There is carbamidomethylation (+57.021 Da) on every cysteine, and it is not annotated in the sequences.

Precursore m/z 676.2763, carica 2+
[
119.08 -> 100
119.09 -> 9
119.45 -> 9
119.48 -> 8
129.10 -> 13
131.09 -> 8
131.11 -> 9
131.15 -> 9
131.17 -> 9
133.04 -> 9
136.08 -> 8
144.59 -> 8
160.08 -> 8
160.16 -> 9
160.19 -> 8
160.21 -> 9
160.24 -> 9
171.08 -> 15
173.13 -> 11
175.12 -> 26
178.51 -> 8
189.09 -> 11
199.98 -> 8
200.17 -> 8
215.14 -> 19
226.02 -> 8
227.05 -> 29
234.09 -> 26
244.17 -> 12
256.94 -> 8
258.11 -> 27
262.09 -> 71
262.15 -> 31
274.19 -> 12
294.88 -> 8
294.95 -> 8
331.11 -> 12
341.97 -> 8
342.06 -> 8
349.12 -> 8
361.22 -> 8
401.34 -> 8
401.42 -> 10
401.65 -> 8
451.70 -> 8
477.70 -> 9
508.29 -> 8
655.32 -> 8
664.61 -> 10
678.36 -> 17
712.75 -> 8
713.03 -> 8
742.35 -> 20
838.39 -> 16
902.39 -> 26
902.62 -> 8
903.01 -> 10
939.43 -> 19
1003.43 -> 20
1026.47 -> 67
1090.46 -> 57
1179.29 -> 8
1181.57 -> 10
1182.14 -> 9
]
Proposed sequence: TCSTCSM(ox)FVSR
Match confidence: 99%
Molecular formula: C52H86N16O20S3; Precursor error: +1.0 ppm; Explained intensity: 46%; Backbone bonds with an ion: 9 of 10; Observed mass: 1350.538 Da
Peaks accounted for:
  175.12 y1
  262.15 y2
  361.22 y3
  508.29 y4
  655.32 y5
  742.35 y6
  902.39 y7
  451.70 y7²⁺
  1003.43 y8
  1090.46 y9
  262.09 b2
  349.12 b3
  678.36 y6-CH4SO
  838.39 y7-CH4SO
  939.43 y8-CH4SO
  1026.47 y9-CH4SO
  331.11 b3-H2O
  234.09 a2
  133.04 imm C(cam)

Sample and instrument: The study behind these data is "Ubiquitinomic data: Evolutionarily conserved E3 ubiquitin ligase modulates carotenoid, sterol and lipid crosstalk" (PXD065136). Sample species: Phaffia rhodozyma. For digestion, trypsin was used. Mass spectrometer: Q Exactive HF-X. Fragmentation method: HCD.